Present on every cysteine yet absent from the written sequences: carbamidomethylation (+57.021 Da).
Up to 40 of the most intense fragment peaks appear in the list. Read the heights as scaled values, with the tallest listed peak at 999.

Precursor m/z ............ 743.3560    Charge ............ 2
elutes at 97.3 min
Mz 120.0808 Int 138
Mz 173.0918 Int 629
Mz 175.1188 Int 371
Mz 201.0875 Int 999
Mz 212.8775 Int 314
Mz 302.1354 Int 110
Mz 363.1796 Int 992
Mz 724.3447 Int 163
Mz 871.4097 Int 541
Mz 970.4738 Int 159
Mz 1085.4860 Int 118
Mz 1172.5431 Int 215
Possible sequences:
1. AEISDVFFVDGMR, almost certain
Elemental formula: C66H100N16O21S
Theoretical neutral mass: 1484.6970 Da
Precursor error: +0.3 ppm
Cleavages seen: 7 of 12
Observed mass: 1484.697 Da
Labelled peaks:
imm. F: 120.0808
a2: 173.0918
y1: 175.1188
b2: 201.0875
internal-SDV: 302.1354
y3: 363.1796
y6: 724.3447
y7: 871.4097
y8: 970.4738
y10: 1172.5431

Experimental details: The sample originates from Microbacterium sp. LEw-1055. Proteolytic enzyme: trypsin. Tandem mass spectra were obtained on Q Exactive HF.